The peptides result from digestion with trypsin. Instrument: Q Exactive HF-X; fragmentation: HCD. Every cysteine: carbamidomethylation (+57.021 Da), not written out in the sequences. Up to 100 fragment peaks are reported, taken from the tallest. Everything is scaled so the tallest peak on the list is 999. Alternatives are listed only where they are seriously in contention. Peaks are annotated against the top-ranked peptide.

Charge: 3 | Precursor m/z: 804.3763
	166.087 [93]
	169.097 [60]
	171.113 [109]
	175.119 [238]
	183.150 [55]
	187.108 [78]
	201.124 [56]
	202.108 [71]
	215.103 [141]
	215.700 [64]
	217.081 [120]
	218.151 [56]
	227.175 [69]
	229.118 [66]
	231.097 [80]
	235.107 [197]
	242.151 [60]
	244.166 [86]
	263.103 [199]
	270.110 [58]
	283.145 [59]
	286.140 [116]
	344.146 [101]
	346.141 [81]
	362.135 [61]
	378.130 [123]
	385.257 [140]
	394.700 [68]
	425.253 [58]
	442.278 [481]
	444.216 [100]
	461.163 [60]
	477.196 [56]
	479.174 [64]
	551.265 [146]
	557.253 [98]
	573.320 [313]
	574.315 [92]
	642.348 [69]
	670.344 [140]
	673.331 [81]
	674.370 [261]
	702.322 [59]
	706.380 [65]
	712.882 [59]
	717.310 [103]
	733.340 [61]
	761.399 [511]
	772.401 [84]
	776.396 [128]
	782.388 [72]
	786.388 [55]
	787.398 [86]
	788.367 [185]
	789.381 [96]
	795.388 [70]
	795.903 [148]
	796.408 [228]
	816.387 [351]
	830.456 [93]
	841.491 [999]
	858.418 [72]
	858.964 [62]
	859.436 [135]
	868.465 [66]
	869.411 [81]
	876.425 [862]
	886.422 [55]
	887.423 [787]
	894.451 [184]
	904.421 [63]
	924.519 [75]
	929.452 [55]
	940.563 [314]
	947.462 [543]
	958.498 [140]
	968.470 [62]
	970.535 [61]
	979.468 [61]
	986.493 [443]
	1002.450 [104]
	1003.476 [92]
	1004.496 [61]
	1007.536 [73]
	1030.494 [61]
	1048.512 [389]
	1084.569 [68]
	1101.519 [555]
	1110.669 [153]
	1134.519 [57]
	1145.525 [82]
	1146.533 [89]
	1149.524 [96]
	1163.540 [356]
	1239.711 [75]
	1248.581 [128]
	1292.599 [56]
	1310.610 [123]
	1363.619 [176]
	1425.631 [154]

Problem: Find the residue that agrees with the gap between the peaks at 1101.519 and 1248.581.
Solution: Gap of 147.062 observed, consistent with residue mass 147.068 for phenylalanine (F).

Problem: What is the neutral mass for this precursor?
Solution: Neutral mass = 3 × (m/z − 1.00728) = 2410.107 Da.

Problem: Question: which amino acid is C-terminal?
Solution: R = arginine.

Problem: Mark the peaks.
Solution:
171.113: internal VA
175.119: y1
187.108: a2
215.103: b2
217.081: internal DT
235.107: internal DF-CO
263.103: internal DF
286.140: internal AVD
378.130: internal DFD
385.257: y3
425.253: y4-NH3
442.278: y4
444.216: b9(2+)
477.196: internal VDFD
551.265: b11(2+)
573.320: y5
674.370: y6
761.399: y7
816.387: b8
858.418: y8-H2O
869.411: b9-H2O
876.425: y8
887.423: b9
929.452: y9-H2O
947.462: y9
958.498: a10
986.493: b10
1030.494: y10-H2O
1048.512: y10
1101.519: b11
1145.525: y11-H2O
1146.533: y11-H2O+i
1163.540: y11
1248.581: b12
1292.599: y12-H2O
1310.610: y12
1363.619: b13
1425.631: y13

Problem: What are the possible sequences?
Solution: VN[Deamidated]SGRDSVAVDFDTADSTMGPLR
Chance of being right: 0.98
Runners-up: nothing close

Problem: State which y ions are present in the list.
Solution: y1, y3, y4, y5, y6, y7, y8, y9, y10, y11, y12 and y13.

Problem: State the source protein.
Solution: Adhesin domain-containing protein (Esi_0024_0144, D8LJ91), residues 137 to 159.

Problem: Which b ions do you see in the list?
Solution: b2, b8, b9, b10, b11, b12 and b13.